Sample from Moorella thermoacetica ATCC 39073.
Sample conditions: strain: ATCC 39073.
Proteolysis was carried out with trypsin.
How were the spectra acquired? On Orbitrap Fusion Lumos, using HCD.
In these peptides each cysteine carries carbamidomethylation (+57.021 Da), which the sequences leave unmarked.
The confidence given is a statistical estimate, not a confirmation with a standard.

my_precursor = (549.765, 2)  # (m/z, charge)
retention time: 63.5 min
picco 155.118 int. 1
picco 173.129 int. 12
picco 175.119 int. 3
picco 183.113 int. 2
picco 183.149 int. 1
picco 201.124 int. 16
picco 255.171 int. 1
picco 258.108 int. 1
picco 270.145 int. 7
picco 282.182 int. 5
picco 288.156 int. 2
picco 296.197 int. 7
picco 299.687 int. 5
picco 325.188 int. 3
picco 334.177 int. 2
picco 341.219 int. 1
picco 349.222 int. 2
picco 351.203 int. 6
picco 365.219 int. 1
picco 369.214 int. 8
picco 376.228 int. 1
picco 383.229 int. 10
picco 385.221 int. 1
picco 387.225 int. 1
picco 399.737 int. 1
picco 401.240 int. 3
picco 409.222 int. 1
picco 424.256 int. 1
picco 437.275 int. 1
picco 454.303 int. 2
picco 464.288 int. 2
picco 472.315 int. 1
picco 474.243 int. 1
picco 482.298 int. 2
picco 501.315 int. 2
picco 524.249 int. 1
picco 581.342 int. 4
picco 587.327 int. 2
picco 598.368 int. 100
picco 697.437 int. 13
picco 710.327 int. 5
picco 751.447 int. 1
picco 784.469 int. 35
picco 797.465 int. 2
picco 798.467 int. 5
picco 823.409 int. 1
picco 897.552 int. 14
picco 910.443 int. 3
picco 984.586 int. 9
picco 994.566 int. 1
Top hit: TSSIWDAYR
Certainty: 90%
Calculated monoisotopic mass: 1097.5142 Da; Share of listed intensity explained: 5%; Bonds covered: 6 of 8; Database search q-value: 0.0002; Neutral mass: 1097.515 Da; Termini: one end was not made by the enzyme; Residues the ladder does not order: T1-S2, A7-Y8
Explained peaks: 175.119: y1; 258.108: b3-H2O; 409.222: y3; 524.249: y4; 710.327: y5; 823.409: y6; 910.443: y7